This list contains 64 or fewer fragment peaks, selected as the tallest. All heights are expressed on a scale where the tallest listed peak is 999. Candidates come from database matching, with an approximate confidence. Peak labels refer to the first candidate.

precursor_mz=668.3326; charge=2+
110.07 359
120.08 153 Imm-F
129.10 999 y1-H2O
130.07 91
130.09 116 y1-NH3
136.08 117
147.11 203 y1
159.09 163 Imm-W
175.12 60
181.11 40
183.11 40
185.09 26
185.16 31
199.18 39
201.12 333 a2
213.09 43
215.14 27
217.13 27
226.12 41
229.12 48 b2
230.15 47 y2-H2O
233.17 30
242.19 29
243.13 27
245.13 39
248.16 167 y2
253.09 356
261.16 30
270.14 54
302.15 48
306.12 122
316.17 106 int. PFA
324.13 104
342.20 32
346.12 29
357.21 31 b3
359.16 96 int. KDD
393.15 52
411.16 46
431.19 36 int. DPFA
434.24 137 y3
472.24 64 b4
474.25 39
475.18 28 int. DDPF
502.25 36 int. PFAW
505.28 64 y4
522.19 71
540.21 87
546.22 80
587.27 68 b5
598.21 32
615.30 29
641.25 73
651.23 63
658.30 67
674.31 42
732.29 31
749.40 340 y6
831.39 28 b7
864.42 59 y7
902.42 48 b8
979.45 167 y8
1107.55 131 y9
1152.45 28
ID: DLKDDPFAWTK
Match probability: 0.99
Modifications: none; Precursor error: -0.0 ppm; Share of listed intensity explained: 59%; Bonds covered: 8 of 10; Order not shown by the fragments: D1-L2, P6-F7

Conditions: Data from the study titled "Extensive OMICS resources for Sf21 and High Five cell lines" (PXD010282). Species listed for the study: Spodoptera frugiperda and Trichoplusia ni. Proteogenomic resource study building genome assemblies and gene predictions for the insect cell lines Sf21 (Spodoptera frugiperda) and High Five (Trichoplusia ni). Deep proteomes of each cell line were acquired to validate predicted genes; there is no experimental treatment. The sample: strain: Sf21; material: cells; extract: tryptic peptides, high pH reversed-phase prefractionated; method: MaxQuant Andromeda peak list, HCD FTMS. The enzyme used for digestion was trypsin. The software merged each recognised isotope cluster into one peak at charge 1.